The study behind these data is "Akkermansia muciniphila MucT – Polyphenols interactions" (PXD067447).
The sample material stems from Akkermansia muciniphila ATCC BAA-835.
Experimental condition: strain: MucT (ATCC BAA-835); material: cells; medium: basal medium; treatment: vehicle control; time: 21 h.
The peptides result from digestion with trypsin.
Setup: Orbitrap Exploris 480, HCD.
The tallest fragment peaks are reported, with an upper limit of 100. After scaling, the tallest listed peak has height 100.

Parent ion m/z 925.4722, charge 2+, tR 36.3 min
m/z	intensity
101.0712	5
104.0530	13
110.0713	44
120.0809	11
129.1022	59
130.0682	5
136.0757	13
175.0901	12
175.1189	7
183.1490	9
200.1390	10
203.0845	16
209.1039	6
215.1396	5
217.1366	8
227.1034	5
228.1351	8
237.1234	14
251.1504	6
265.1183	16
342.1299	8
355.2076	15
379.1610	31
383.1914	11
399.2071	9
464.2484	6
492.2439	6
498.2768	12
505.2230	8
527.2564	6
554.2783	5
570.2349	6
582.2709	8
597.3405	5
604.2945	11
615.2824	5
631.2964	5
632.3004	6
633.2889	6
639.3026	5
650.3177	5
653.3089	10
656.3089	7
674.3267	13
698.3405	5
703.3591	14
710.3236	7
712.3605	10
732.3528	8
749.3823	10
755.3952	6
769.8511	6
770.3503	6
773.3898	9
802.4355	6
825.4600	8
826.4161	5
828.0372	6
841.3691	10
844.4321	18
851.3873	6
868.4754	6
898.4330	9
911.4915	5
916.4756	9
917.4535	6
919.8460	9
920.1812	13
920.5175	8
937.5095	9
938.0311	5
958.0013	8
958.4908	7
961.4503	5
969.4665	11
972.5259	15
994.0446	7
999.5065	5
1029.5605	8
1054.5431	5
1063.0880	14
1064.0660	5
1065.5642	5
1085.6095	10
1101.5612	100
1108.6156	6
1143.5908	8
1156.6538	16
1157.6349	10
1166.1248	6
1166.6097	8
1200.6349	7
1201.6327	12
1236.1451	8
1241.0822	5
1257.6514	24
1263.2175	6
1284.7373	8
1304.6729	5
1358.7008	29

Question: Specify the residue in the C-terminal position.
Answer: Lysine, K.

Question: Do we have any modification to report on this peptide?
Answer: The answer is no.

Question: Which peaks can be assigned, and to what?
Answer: 505.2230 y5, 604.2945 y6 +V, 703.3591 y7 +V, 802.4355 y8 +V, 1101.5612 y11 +PAM, 1200.6349 y12 +V, 1257.6514 y13 +G, 1358.7008 y14 +T, 265.1183 b2 +TY, 379.1610 b3 +N, 492.2439 b4 +I, 650.3177 b6 +TG, 749.3823 b7 +V, 129.1022 y1-H2O, 632.3004 b6-H2O, 633.2889 b6-NH3, 732.3528 b7-NH3, 237.1234 a2, 464.2484 a4, 916.4756 parent-H2O++, 399.2071 int. VPAM, 498.2768 int. PAMVV, 597.3405 int. PAMVVV, 104.0530 imm. M, 136.0757 imm. Y

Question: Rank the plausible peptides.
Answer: TYNITGVPAMVVVDADGK
P(correct): 0.99
Next best: none

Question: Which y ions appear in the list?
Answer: y5, y6, y7, y8, y11, y12, y13 and y14.